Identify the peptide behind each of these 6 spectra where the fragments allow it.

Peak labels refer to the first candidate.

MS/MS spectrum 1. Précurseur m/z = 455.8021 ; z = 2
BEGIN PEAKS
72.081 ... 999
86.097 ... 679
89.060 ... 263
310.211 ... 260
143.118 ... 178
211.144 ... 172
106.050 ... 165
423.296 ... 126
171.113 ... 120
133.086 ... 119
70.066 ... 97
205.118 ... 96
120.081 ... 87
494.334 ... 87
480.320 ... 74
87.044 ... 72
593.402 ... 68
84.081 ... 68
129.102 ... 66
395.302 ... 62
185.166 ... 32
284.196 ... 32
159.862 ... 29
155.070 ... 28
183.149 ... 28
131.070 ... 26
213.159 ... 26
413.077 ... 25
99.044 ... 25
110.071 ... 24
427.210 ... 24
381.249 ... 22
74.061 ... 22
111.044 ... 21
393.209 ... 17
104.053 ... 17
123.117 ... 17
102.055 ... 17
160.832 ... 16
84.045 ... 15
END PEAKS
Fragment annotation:
72.081  Imm-V
86.097  Imm-L/I
310.211  internal-VIP
143.118  a2
211.144  internal-IP
106.050  y1
423.296  internal-VIPL
171.113  b2
70.066  Imm-P
205.118  y2
494.334  b5
593.402  b6
185.166  internal-VI-28
284.196  b3
183.149  internal-IP-28
213.159  internal-VI
381.249  b4
Peptide call: AVIPLVIVS
Match confidence: 99%
Also possible: none close
Formula: C44H79N9O11 | Precursor error: -0.3 ppm | Matched intensity: 74% | Backbone bonds with an ion: 7 of 8 | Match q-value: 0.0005

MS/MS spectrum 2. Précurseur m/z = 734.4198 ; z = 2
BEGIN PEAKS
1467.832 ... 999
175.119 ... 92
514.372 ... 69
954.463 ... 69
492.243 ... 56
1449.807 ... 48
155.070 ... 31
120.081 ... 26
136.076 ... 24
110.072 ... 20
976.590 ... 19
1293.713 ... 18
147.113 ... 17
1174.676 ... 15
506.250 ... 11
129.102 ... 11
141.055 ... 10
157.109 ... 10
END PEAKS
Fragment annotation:
1467.832  precursor
175.119  y1
514.372  y4
954.463  b8
136.076  Imm-Y
110.072  Imm-H
1293.713  b11
1174.676  y10
506.250  b4
157.109  y1-18
Peptide call: RHPDYSVVLLLR
Match confidence: 60%
Also possible: LLAGDHPIDLLLR, carrying a sodium ion in place of a proton (+21.982 Da) at an undetermined site - 5%
Another sequence also explains some of the peaks.

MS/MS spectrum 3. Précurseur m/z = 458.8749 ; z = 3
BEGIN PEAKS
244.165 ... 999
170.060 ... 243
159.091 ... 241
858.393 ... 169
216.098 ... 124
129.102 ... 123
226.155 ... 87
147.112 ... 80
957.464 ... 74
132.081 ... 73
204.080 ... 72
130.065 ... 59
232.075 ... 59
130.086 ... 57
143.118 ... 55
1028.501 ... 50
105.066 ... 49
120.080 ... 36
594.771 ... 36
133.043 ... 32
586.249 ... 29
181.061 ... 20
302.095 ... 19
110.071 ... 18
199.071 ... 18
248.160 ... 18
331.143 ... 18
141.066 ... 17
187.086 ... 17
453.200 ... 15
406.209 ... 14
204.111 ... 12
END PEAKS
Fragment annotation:
159.091  Imm-W
858.393  y7
129.102  y1-18
147.112  y1
957.464  y8
130.086  y1-17
1028.501  y9
594.771  y10(2+)
133.043  Imm-C(cam)
586.249  b5-18
110.071  Imm-H
248.160  y2
331.143  internal-C[+57.0215]AV
453.200  precursor-17(3+)
Peptide call: WC[+57.0215]AVSEH[+57.0215]EATK
Match confidence: 45%
Also possible: WC[+57.0215]AVSEHE[+57.0215]ATK - 15%; WC[+57.0215]AVSE[+57.0215]HEATK - 10%
The fragments leave the site open.

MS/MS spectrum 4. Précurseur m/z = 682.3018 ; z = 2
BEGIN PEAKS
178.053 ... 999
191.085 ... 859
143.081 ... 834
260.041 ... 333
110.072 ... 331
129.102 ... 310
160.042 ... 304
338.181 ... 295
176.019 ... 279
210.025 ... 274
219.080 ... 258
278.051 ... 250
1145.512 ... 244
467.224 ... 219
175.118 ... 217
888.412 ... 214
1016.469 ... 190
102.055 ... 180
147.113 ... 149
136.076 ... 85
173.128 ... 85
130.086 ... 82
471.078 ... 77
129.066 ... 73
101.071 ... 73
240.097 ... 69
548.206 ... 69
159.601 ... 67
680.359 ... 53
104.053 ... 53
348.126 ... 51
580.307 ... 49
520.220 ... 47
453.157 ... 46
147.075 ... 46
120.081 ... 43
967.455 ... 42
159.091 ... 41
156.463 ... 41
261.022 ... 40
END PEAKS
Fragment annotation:
191.085  a2
338.181  y2
219.080  b2
1145.512  y10
467.224  y3
175.118  y1
888.412  y8
1016.469  y9
102.055  Imm-E
136.076  Imm-Y
101.071  Imm-Q
104.053  Imm-M
348.126  b3
580.307  y4
Peptide call: SMEQN[-17.0265]GPGLEYR
Match confidence: 70%
Also possible: none close

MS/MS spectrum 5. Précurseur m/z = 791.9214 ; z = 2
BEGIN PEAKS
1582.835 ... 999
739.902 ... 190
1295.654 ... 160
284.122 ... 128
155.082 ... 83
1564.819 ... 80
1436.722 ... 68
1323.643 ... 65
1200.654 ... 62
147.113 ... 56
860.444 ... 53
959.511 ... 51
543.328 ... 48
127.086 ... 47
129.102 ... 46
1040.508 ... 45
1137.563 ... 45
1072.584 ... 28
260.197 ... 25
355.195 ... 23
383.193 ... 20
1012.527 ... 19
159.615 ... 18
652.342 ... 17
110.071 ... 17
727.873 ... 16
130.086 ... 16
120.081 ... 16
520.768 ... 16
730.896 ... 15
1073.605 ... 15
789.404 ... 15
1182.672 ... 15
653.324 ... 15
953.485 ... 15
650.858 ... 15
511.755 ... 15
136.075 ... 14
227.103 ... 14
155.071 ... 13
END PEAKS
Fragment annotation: none made
Peptide call: not identified

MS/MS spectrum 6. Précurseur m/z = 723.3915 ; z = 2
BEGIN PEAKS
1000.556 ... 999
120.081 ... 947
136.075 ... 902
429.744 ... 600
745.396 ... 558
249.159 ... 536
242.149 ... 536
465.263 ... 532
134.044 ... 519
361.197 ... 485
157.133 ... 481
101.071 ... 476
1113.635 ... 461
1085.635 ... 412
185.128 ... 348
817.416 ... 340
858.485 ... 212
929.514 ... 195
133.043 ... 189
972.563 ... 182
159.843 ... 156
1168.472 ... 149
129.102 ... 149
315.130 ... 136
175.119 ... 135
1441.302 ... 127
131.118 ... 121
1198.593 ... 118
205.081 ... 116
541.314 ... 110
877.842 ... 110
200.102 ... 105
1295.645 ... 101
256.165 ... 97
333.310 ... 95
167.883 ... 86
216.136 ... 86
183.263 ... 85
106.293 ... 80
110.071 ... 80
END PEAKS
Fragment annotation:
1000.556  b10
120.081  Imm-F
429.744  b8(2+)
745.396  b7
242.149  internal-LQ
465.263  b9(2+)
134.044  y1
157.133  internal-AL-28
101.071  Imm-Q
1113.635  b11
185.128  internal-AL
858.485  b8
929.514  b9
972.563  a10
315.130  y3-18
205.081  y2
200.102  internal-QA
256.165  internal-AAL
Peptide call: RAALEGFLAALQAD
Match confidence: 99%
Also possible: none close
Formula: C64H104N18O20 | Precursor error: +0.7 ppm | Matched intensity: 62% | Backbone bonds with an ion: 7 of 13 | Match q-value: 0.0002

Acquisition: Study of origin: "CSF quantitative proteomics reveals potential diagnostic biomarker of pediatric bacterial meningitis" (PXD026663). Sample: Homo sapiens. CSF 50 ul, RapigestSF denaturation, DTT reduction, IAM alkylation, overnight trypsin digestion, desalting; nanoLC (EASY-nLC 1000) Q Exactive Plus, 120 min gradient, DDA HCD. The peptides come from proteins digested with trypsin. Charge deconvolution was applied to those fragments whose charge was readable.